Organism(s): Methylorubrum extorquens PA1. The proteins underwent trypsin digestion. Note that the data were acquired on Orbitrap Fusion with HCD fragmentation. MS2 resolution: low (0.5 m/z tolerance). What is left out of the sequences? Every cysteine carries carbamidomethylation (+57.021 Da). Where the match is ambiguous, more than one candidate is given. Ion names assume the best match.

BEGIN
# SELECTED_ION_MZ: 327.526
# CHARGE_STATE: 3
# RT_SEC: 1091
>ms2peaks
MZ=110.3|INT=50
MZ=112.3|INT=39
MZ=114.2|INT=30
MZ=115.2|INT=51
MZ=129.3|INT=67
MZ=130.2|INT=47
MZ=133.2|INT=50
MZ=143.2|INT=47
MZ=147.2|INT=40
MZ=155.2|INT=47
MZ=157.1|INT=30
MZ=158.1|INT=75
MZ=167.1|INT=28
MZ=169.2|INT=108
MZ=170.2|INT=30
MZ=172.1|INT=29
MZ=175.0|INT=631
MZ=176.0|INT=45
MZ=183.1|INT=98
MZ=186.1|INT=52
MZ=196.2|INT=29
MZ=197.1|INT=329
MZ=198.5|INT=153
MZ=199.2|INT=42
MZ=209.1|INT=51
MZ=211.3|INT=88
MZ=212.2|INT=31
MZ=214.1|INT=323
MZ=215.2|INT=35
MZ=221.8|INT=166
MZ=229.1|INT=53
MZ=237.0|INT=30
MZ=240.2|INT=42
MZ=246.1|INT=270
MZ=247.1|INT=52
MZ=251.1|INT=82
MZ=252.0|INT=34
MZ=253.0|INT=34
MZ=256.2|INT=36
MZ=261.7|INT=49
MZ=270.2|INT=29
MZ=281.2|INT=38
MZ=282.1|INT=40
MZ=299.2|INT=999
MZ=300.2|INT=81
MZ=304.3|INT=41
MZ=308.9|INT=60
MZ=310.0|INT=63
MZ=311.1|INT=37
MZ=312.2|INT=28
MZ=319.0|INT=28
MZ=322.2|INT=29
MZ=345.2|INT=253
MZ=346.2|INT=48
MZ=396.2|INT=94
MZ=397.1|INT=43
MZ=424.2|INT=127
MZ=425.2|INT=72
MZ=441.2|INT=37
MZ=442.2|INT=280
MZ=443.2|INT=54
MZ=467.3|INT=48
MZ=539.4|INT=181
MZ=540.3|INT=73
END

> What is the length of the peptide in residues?
9 residues in total.

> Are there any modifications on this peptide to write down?
No, none to report.

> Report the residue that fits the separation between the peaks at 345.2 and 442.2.
That is a gap of 97.0, so it matches proline (P) (residue mass 97.1).

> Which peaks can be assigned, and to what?
175.0 y1 +R, 246.1 y2 +A, 345.2 y3 +V, 442.2 y4 +P, 221.8 y4++, 214.1 b2 +GR, 424.2 b4 +PL, 539.4 b5 +D, 197.1 b2-NH3, 186.1 a2, 443.2 y4 M+1, 540.3 b5 M+1

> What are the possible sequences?
GRPLDPVAR (99%)

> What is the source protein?
Malonyl-CoA decarboxylase (KEC54_27010, A0AAX3WGS2), residues 382 to 390; it is shared, with other genes numbering 2.

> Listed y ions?
y1, y2, y3 and y4.